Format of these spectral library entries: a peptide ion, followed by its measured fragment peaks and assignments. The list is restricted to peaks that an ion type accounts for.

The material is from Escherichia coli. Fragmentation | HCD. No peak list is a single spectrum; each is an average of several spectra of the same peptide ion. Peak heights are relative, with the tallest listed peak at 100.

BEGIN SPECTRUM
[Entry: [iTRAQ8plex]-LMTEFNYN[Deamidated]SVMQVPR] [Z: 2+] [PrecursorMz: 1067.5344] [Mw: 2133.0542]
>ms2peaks
(104.054, 9) "imm M",(136.077, 10) "imm Y",(175.120, 23) "y1",(255.148, 24) "y2-NH3",(272.174, 37) "y2",
(305.211, 29) "tag ion",(371.242, 9) "y3",(390.302, 17) "a1",(418.297, 100) "b1",(549.339, 26) "b2",
(650.386, 8) "b3",(779.431, 17) "b4",(816.447, 89) "y7",(931.472, 17) "y8",(1094.543, 11) "y9",
(1208.580, 12) "y10",(1355.648, 15) "y11",(1484.690, 10) "y12",(1585.745, 19) "y13",(1716.793, 29) "y14"
END SPECTRUM
Certainty: almost certain

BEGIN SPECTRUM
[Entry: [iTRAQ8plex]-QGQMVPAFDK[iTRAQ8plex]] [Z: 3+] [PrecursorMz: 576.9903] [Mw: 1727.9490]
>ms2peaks
(104.054, 49) "imm M",(141.103, 53) "PA-CO internal",(169.098, 39) "PA internal",(186.088, 15) "GQ internal",(305.211, 42) "tag ion",
(433.270, 41) "b1",(451.317, 51) "y1",(490.291, 16) "b2",(566.343, 22) "y2",(590.357, 12) "a3",
(618.351, 100) "b3",(713.415, 24) "y3",(721.395, 17) "a4",(749.392, 66) "b4",(784.451, 15) "y4",
(848.462, 17) "b5",(881.504, 39) "y5"
END SPECTRUM
Certainty: almost certain

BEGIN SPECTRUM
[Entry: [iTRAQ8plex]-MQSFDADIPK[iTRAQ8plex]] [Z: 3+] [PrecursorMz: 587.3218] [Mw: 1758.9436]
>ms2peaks
(274.688, 56) "y2^2+",(305.210, 27) "tag ion",(326.173, 13) "DIP internal",(436.252, 42) "b1",(451.316, 71) "y1",
(548.370, 100) "y2",(564.310, 27) "b2",(651.347, 14) "b3",(913.435, 16) "b5",(1099.502, 46) "b7"
END SPECTRUM
Certainty: almost certain

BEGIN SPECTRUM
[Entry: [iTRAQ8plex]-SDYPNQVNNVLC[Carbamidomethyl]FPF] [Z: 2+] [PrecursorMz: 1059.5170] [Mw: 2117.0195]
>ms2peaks
(133.044, 7) "imm C(cam)",(136.077, 16) "imm Y",(186.125, 6) "VN-CO internal",(212.104, 6) "PN internal",(214.120, 7) "VN internal",
(229.096, 9) "NN internal",(245.131, 6) "y2-H2O",(263.141, 100) "y2",(274.125, 6) "LC[Carbamidomethyl] internal",(305.211, 8) "tag ion",
(328.164, 12) "VNN internal",(340.164, 9) "PNQ internal",(392.245, 6) "b1",(410.211, 12) "y3",(507.274, 39) "b2",
(670.338, 43) "b3",(881.434, 8) "b5",(1009.497, 18) "b6",(1108.565, 13) "b7",(1222.607, 7) "b8",
(1336.663, 8) "b9"
END SPECTRUM
Certainty: almost certain